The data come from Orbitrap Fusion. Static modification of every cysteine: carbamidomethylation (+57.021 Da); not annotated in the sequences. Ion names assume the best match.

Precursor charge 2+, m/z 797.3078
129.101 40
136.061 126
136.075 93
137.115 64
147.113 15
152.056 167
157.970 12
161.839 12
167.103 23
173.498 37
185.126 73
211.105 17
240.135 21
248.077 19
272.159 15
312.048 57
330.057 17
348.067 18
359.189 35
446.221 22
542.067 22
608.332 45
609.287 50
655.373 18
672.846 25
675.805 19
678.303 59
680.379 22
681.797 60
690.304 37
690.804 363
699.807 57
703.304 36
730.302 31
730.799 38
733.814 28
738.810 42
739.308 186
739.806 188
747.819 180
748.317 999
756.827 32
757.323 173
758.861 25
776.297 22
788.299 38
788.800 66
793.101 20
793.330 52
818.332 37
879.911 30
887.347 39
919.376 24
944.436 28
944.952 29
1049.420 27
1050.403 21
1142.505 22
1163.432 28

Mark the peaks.
185.126 y1 +R(+10), 272.159 y2 +S, 359.189 y3 +S, 446.221 y4 +S, 609.287 y5 +Y, 776.297 y6 +S(ph), 739.806 y13^2, 703.304 b7, 818.332 b8 +D, 678.303 y6-H3PO4, 793.330 y7-H3PO4, 690.804 y13-H3PO4^2, 730.799 y13-H2O^2, 887.347 b9-H3PO4, 1050.403 b10-H3PO4, 748.317 precursor-H3PO4^2, 788.299 precursor-H2O^2, 788.800 precursor-NH3^2, 136.075 imm Y

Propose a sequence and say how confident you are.
DGYGGSR(+10)DS(ph)YSSSR(+10)
Est. probability: 99%
Other candidates: none in contention

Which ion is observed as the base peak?
For m/z 748.317, the assignment is precursor-H3PO4^2: the whole peptide after loss of phosphoric acid.

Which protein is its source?
RNA-binding motif protein, X chromosome (RBMX, P38159), residues 318 to 331 (other genes whose proteins hold it: 1).

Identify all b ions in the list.
b7 and b8.